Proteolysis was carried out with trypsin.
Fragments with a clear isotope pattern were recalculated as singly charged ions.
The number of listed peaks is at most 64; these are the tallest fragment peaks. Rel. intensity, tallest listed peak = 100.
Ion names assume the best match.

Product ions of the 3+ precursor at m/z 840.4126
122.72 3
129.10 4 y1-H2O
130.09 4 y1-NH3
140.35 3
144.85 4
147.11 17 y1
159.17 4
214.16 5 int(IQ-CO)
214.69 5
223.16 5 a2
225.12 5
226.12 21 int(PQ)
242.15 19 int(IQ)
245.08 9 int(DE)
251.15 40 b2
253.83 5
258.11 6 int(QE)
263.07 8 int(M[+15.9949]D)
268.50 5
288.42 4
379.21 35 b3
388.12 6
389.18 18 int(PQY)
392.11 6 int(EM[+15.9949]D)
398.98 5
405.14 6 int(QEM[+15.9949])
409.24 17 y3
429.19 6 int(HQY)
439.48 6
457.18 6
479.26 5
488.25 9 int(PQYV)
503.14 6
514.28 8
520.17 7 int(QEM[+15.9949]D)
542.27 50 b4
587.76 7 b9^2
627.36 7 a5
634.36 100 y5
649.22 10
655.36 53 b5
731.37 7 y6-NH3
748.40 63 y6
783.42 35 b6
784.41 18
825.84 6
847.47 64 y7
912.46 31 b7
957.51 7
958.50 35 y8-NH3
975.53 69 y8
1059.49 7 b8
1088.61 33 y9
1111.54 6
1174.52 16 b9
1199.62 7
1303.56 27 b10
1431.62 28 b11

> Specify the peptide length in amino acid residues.
It contains 20 residues.

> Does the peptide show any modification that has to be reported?
Yes. Modification list: oxidation on M8.

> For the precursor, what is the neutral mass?
2518.216 Da, obtained as 3 × (m/z − 1.00728).

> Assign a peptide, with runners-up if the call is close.
LHQYIQEM[+15.9949]DEQIQVNPQYVK (prob. 99%)

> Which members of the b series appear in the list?
b2, b3, b4, b5, b6, b7, b8, b9, b10 and b11.

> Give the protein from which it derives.
COP9 signalosome complex subunit 3 (LOC113508347, A0A7E5X1S3, Trichoplusia ni), residues 380 to 399.

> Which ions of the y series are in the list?
y1, y3, y5, y6, y7, y8 and y9.

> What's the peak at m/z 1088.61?
Ion y9 is the peak at m/z 1088.61: the last 9 residues (IQVNPQYVK), charge 1+.